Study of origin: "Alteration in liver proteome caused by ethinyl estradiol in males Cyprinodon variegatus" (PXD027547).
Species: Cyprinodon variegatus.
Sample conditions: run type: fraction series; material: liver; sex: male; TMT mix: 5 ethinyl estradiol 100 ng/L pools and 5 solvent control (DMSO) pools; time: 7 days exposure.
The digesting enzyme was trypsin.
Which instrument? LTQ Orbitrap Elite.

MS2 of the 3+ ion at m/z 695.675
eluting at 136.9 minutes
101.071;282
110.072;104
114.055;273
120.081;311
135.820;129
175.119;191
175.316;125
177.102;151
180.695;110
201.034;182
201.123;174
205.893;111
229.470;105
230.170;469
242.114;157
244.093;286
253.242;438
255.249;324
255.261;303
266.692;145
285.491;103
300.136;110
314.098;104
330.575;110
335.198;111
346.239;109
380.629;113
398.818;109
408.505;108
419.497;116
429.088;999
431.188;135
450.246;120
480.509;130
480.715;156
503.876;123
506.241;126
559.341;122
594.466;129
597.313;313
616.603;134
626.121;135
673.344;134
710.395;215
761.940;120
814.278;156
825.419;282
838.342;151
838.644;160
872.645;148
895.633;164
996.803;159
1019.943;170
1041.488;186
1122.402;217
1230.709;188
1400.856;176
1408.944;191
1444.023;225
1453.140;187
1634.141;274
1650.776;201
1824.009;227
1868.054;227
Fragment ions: imm. Q at 101.071; b1 at 114.055; imm. F at 120.081; y1 at 175.119; tag ion at 230.170; b2 at 242.114; y4 at 450.246; y5 at 597.313; y6 at 710.395; y7 at 825.419; y9 at 1041.488
First choice: (ac)-AQSNK(tmt)DETDDLFAGFR
Assignment confidence: near certain, 99%
Formula: C87[13C]4H138N23[15N]O32; Share of listed intensity explained: 23%; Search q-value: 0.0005; Source protein: Cystathionine gamma-lyase (A0A3Q2CUV2); Organism: Cyprinodon variegatus; Measured neutral mass: 2084.003 Da